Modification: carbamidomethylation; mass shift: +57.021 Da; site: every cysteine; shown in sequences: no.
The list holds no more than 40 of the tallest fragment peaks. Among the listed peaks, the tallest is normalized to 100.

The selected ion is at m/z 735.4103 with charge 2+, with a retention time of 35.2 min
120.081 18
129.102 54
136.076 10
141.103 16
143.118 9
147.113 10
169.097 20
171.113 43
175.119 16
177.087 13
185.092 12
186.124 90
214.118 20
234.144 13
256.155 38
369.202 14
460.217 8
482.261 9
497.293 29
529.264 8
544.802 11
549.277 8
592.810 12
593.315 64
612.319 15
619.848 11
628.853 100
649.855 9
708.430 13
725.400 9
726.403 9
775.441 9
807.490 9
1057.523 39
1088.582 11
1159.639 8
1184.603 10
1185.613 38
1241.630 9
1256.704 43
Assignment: NVPAGSHVLLTFSK (confidence 99%)
Formula: C67H108N18O19
Monoisotopic mass: 1468.8038 Da
Bond coverage: 8 of 13
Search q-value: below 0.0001
Protein's organism: Myxococcus xanthus
Order taken from the database: N1-V2, G5-H7, T11-F12
Peak labels:
120.081 18 immonium F
129.102 54 y1-H2O
136.076 10 ?
141.103 16 internal-PA-CO
143.118 9 ?
147.113 10 y1
169.097 20 internal-PA
171.113 43 ?
175.119 16 ?
177.087 13 ?
185.092 12 ?
186.124 90 a2
214.118 20 b2
234.144 13 y2
256.155 38 ?
369.202 14 ?
460.217 8 ?
482.261 9 y4
497.293 29 ?
529.264 8 ?
544.802 11 y10++
549.277 8 internal-PAGSHV
592.810 12 ?
593.315 64 ?
612.319 15 ?
619.848 11 y12-H2O++
628.853 100 y12++
649.855 9 ?
708.430 13 y6
725.400 9 ?
726.403 9 prec-H2O++
775.441 9 ?
807.490 9 y7
1057.523 39 ?
1088.582 11 ?
1159.639 8 y11
1184.603 10 ?
1185.613 38 ?
1241.630 9 ?
1256.704 43 y12

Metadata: Organism(s): Myxococcus xanthus DK 1622. Cells lysed in 2% SLS at 95 °C, reduced (TCEP), alkylated (iodoacetamide), acetone precipitated, trypsin digested, C18 desalted; nanoLC C18 120 min gradient on Q Exactive Plus, data-dependent MS/MS, label-free quantification (iBAQ). Recorded for this sample: strain: DK1622 derivative. Enzyme: trypsin.